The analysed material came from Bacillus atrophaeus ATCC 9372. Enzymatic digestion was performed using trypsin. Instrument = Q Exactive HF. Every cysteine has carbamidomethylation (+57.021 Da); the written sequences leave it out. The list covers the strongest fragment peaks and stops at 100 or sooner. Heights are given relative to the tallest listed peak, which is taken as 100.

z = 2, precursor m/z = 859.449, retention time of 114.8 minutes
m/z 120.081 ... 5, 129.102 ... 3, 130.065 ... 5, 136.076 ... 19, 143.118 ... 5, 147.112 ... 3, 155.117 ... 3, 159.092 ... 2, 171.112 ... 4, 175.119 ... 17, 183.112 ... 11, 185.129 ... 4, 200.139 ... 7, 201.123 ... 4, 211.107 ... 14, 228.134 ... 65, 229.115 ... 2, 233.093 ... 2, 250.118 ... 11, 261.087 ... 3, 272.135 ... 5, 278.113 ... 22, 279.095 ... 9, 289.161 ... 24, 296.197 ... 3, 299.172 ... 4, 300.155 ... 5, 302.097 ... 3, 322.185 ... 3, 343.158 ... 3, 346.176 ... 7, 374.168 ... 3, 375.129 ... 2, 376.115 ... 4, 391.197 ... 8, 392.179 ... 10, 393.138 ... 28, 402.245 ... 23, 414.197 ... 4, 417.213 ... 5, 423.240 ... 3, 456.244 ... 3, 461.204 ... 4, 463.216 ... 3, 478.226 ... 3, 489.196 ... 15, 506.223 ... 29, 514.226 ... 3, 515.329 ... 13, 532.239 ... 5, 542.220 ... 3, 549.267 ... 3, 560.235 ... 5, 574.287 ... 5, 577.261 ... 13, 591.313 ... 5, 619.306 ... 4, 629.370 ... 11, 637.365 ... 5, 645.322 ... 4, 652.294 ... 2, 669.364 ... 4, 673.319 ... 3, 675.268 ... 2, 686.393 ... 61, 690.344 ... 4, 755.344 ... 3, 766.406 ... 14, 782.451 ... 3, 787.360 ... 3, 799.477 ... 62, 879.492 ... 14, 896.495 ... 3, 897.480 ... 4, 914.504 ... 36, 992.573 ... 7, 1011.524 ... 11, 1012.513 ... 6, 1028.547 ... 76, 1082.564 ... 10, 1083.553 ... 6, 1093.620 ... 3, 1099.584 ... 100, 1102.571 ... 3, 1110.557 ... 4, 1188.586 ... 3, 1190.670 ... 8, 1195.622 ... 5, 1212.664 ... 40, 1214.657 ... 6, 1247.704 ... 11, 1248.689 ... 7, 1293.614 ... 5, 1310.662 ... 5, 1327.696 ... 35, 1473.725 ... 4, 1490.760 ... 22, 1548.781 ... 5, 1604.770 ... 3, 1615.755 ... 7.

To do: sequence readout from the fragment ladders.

Precursor: m/z 859.449; charge: 2+; neutral mass: 1716.883 Da.

We read the y series from the C-terminus, starting from water plus a proton (19.018):
y1 175.119: +156.101 = R
y2 289.161: +114.042 = N
y3 402.245: +113.084 = L/I
y4 515.329: +113.084 = L/I
y5 629.370: +114.041 = N
y6 686.393: +57.023 = G
y7 799.477: +113.084 = L/I
y8 914.504: +115.027 = D
y9 1028.547: +114.043 = N
y10 1099.584: +71.037 = A
y11 1212.664: +113.080 = L/I
y12 1327.696: +115.032 = D
y13 1490.760: +163.064 = Y
Intact peptide (MH+) less the final y ion: 227.13 = a gap that fits A + R, or L/I + N, or Q + V (order open)

Here is the b series, read from the N-terminus and starting from a proton (1.007):
b2 228.134: +227.127 = a gap that fits A + R, or L/I + N, or Q + V (order open)
b3 391.197: +163.063 = Y
b4 506.223: +115.026 = D
b5 619.306: +113.083 = L/I
b6 690.344: +71.038 = A

Combined: {227.127}YDLANDLGNLLNR. These steps give only the mass of each gap. L stands for leucine or isoleucine, which have the same mass.

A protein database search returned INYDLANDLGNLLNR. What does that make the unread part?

The gap of 227.127 is IN, calculated 227.127.
Total: 1716.879 Da calculated, 1716.883 Da from the precursor.

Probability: 99%
Assigned peaks: 136.076 Imm-Y | 143.118 int. LG-CO | 171.112 int. LG | 175.119 y1 | 185.129 int. LA | 200.139 a2 | 211.107 b2-NH3 | 228.134 b2 | 250.118 int. NY-CO | 272.135 y2-NH3 | 278.113 int. NY | 279.095 int. YD | 289.161 y2 | 299.172 int. LAN | 300.155 int. DLA | 343.158 int. NDL | 374.168 b3-NH3 | 391.197 b3 | 392.179 int. YDL | 393.138 int. NYD | 402.245 y3 | 414.197 int. DLAN | 463.216 int. YDLA | 478.226 a4 | 489.196 b4-NH3 | 506.223 b4 | 515.329 y4 | 591.313 a5 | 619.306 b5 | 629.370 y5 | 669.364 y6-NH3 | 673.319 b6-NH3 | 686.393 y6 | 690.344 b6 | 782.451 y7-NH3 | 787.360 b7-NH3 | 799.477 y7 | 896.495 y8-H2O | 897.480 y8-NH3 | 914.504 y8 | 1011.524 y9-NH3 | 1028.547 y9 | 1082.564 y10-NH3 | 1099.584 y10 | 1212.664 y11 | 1310.662 y12-NH3 | 1327.696 y12 | 1473.725 y13-NH3 | 1490.760 y13